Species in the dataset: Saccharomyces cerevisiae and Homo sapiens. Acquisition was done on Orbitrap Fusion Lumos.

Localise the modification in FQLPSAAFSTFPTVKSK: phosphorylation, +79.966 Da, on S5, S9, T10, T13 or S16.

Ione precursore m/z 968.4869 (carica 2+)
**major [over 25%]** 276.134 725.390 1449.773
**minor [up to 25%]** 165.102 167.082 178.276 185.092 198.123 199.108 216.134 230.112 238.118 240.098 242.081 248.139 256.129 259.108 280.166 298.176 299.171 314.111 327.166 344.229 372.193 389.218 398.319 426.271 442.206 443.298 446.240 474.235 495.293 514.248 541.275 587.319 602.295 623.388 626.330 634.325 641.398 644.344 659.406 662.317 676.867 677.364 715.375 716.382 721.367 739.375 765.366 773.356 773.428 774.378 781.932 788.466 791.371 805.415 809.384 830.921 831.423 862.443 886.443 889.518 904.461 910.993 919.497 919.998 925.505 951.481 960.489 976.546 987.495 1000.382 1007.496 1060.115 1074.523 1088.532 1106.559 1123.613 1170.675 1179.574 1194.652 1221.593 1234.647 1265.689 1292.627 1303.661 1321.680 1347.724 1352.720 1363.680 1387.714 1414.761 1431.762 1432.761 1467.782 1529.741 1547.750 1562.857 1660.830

S16 bears the modification, and the peptide is FQLPSAAFSTFPTVKS[Phospho]K. When tested against y2 at 314.111, y3 at 442.206 and y4 at 541.275, the placement at S16 holds and the placement at T13 does not. For y2 at 314.111, y3 at 442.206 and y6 at 739.375, S16 gives a match and placement on T10 gives none. Modification at S16 explains y2 at 314.111, y3 at 442.206 and y6 at 739.375; modification at S9 does not.

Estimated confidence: firm
Assignments: 314.111 is y2 | 442.206 is y3 | 541.275 is y4 | 739.375 is y6 | 886.443 is y7 | 987.495 is y8 | 1074.523 is y9 | 1221.593 is y10 | 1292.627 is y11 | 1547.750 is y14 | 774.378 is y14(2+) | 1660.830 is y15 | 830.921 is y15(2+) | 276.134 is b2 | 389.218 is b3 | 644.344 is b6 | 715.375 is b7 | 862.443 is b8 | 216.134 is y2-H3PO4 | 344.229 is y3-H3PO4 | 443.298 is y4-H3PO4 | 641.398 is y6-H3PO4 | 721.367 is y6-H2O | 788.466 is y7-H3PO4 | 889.518 is y8-H3PO4 | 976.546 is y9-H3PO4 | 1123.613 is y10-H3PO4 | 602.295 is y10-H2O(2+) | 1194.652 is y11-H3PO4 | 1265.689 is y12-H3PO4 | 1352.720 is y13-H3PO4 | 676.867 is y13-H3PO4(2+) | 1449.773 is y14-H3PO4 | 1529.741 is y14-H2O | 725.390 is y14-H3PO4(2+) | 765.366 is y14-H2O(2+) | 1562.857 is y15-H3PO4 | 781.932 is y15-H3PO4(2+) | 259.108 is b2-NH3 | 372.193 is b3-NH3 | 626.330 is b6-H2O | 1179.574 is b11-H2O | 248.139 is a2 | 919.497 is parent-H3PO4(2+) | 167.082 is int. PS-H2O | 185.092 is int. PS | 199.108 is int. PT | 230.112 is int. SAA | 238.118 is int. PSA-H2O | 256.129 is int. PSA | 280.166 is int. LPS-H2O | 298.176 is int. LPS | 327.166 is int. PSAA | 426.271 is int. PTVK | 474.235 is int. PSAAF | 677.364 is y13-H3PO4(2+) M+1 | 831.423 is y15(2+) M+1 | 919.998 is parent-H3PO4(2+) M+1